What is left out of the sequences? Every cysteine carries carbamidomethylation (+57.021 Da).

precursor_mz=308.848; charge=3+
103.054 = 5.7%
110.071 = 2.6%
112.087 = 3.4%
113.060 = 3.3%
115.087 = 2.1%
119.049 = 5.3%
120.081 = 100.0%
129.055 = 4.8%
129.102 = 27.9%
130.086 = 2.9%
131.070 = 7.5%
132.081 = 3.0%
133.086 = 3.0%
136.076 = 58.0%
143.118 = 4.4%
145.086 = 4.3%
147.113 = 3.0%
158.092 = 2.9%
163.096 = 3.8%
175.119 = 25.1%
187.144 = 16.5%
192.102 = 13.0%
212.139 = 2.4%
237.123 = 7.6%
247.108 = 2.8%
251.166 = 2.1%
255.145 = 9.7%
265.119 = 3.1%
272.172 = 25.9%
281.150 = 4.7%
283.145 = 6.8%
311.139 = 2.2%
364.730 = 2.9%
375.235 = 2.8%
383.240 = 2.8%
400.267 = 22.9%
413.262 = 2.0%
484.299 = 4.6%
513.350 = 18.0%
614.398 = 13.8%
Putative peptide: FYTIKPR, firm
Theoretical neutral mass: 923.5229 Da
Share of listed intensity explained: 69%
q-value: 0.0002
Protein: Lethal (3) 72Dn, isoform B (l(3)72Dn, M9PFG1)
Protein positions: 22-28
Protein's organism: Drosophila melanogaster
Observed mass: 923.522 Da
Residues the ladder does not order: F1-Y2
Identified fragments:
120.081,imm. F
136.076,imm. Y
272.172,y2
175.119,y1
400.267,y3
513.350,y4
614.398,y5
255.145,y2-17
237.123,YT-28 internal
283.145,a2
112.087,imm. R-17
265.119,YT internal
158.092,y1-17
247.108,YT-18 internal
383.240,y3-17
311.139,b2

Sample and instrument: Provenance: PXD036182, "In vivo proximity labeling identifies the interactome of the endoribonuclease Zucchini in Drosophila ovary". Source species: Drosophila melanogaster. Recorded for this sample: material: ovary; genotype: transgenic Zucchini-TurboID; treatment: bait: Zucchini-TurboID; extract: streptavidin-enriched biotinylated peptides. Proteins were digested with trypsin. Data were collected with HCD fragmentation on Orbitrap Eclipse.